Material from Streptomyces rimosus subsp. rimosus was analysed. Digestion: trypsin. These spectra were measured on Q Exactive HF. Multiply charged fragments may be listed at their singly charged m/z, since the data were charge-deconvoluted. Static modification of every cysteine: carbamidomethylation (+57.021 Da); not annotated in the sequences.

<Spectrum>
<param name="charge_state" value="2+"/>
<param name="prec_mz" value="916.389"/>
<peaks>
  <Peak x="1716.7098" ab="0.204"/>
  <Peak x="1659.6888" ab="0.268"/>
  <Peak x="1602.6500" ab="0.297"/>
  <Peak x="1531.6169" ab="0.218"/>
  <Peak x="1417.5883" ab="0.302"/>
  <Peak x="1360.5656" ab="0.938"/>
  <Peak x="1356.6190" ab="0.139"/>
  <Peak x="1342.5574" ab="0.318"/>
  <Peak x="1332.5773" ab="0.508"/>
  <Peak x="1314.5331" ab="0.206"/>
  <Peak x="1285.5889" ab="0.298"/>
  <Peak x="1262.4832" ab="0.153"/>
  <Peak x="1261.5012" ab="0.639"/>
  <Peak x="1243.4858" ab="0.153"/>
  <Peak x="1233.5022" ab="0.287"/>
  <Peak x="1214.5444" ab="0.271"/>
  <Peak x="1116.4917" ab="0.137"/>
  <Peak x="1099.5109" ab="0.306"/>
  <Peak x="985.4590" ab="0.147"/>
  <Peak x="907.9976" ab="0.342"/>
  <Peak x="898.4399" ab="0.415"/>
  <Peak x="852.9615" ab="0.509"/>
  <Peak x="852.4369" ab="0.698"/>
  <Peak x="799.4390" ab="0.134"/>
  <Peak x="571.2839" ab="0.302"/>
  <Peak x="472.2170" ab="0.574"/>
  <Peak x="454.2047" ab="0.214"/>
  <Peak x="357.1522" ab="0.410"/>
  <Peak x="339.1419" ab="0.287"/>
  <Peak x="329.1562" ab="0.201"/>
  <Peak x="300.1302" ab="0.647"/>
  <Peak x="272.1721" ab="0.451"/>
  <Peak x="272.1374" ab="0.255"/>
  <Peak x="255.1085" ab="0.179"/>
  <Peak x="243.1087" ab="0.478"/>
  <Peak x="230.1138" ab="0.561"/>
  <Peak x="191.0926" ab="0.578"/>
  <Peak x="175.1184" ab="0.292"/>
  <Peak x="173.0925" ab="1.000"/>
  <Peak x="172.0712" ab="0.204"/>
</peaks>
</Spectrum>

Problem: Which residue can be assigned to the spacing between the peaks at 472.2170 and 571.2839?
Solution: Spacing 99.0669 -> valine (V), residue mass 99.0684.

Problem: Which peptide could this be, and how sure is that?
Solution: EDGSSAADDRDAAVGGGAGGP
How sure: 0.99

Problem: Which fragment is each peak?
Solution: 172.0712 internal GGG | 173.0925 y(2) | 230.1138 y(3) | 243.1087 internal GGGA | 272.1374 internal DR | 472.2170 y(7) | 571.2839 y(8) | 1099.5109 y(13) | 1214.5444 y(14) | 1233.5022 a(13) | 1243.4858 b(13)-H2O | 1261.5012 b(13) | 1285.5889 y(15) | 1332.5773 a(14) | 1342.5574 b(14)-H2O | 1356.6190 y(16) | 1360.5656 b(14) | 1417.5883 b(15) | 1531.6169 b(17) | 1659.6888 b(19) | 1716.7098 b(20)

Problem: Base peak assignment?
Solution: Assignment for m/z 173.0925: y(2), i.e. the last 2 residues (GP), charge 1+.

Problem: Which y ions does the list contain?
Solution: y2, y3, y7, y8, y13, y14, y15 and y16.